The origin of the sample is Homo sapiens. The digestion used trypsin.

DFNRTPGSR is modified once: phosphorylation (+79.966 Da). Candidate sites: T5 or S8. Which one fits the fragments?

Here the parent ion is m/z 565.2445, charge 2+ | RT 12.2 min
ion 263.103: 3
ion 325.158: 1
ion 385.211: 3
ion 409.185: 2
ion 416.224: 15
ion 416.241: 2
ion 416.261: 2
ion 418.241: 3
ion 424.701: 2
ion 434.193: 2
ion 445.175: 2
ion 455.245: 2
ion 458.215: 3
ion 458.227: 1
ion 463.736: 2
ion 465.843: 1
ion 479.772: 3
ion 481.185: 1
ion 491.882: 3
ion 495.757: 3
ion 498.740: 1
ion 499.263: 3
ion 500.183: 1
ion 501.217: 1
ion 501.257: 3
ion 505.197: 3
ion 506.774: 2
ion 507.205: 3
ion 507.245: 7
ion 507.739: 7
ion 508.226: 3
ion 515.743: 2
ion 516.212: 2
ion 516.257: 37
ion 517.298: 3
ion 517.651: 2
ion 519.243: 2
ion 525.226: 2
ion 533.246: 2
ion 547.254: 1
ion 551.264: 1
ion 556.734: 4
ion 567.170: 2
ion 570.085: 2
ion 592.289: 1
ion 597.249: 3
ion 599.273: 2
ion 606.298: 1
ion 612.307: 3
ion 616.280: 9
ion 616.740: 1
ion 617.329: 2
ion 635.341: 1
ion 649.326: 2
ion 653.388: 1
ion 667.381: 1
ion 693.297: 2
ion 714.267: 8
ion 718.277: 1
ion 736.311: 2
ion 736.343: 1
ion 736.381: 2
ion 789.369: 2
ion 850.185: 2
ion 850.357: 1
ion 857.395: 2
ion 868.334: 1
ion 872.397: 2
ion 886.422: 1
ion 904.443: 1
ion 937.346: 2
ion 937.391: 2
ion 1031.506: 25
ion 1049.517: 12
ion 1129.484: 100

Compatible with y_4 at 416.224, b_5 at 714.267 and b_7 at 868.334: T5. Not compatible: S8. It is on T5, making the peptide DFNRT(+79.97)PGSR.

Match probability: 99%
Explained peaks: 1129.484 is precursor; 516.257 is precursor-H3PO4++; 416.224 is y_4; 616.280 is b_5-H3PO4; 714.267 is b_5; 507.739 is y_8++; 556.734 is precursor-NH3++; 263.103 is b_2; 385.211 is y_7-H3PO4++; 597.249 is y_5; 499.263 is y_5-H3PO4; 736.311 is y_6-NH3; 434.193 is y_7++; 516.212 is b_4-NH3; 533.246 is b_4; 857.395 is b_8-H3PO4; 937.346 is b_8-H2O; 868.334 is b_7; 850.357 is y_7-NH3